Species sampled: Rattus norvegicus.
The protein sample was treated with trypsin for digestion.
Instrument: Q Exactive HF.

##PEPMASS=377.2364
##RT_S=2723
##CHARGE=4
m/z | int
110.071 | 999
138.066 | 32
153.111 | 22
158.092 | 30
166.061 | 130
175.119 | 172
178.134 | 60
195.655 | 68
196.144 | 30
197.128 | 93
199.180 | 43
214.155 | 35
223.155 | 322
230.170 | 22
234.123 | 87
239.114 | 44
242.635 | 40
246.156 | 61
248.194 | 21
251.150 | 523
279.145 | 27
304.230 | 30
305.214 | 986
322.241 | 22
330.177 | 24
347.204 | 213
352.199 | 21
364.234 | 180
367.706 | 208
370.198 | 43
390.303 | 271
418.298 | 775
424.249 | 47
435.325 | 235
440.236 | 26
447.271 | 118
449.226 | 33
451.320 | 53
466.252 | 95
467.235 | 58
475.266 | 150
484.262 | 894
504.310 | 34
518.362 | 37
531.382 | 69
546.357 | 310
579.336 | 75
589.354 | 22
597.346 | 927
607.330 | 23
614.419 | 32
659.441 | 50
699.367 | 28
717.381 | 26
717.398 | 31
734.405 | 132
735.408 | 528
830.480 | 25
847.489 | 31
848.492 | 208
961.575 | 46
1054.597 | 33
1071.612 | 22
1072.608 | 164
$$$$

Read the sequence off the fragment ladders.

Since the precursor at m/z 377.2364 has charge 4+, its neutral mass is 1504.916 Da.

y series, C-terminal residue first, counted from water plus a proton (19.018):
y1 175.119: +156.101 = R
y2 246.156: +71.037 = A
y3 347.204: +101.048 = T
y4 484.262: +137.058 = H
y5 597.346: +113.084 = L/I
y6 734.405: +137.059 = H
y7 847.489: +113.084 = L/I
Last y ion to MH+: 658.43 = a gap of unknown composition

b ladder, read from the N-terminal end, beginning with a proton (1.007):
b1 418.298: +417.291 = L/I with the terminal +304.21
b2 546.357: +128.059 = Q
b3 659.441: +113.084 = L/I

The matching sequence is [+304.2071]-LQILHIHTAR, which has a calculated mass of 1504.916 Da. The ladders do not distinguish L from I.

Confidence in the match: very strong
Marked peaks: 175.119 (y1); 246.156 (y2); 347.204 (y3); 484.262 (y4); 242.635 (y4^2); 597.346 (y5); 734.405 (y6); 367.706 (y6^2); 847.489 (y7); 424.249 (y7^2); 418.298 (b1); 546.357 (b2); 659.441 (b3); 158.092 (y1-NH3); 330.177 (y3-NH3); 466.252 (y4-H2O); 467.235 (y4-NH3); 234.123 (y4-NH3^2); 579.336 (y5-H2O); 717.381 (y6-NH3); 1071.612 (y9-NH3); 390.303 (a1); 518.362 (a2); 223.155 (internal LH-CO); 239.114 (internal HT); 251.150 (internal LH); 352.199 (internal IHT); 364.234 (internal ILH); 110.071 (H immonium); 305.214 (intact tag)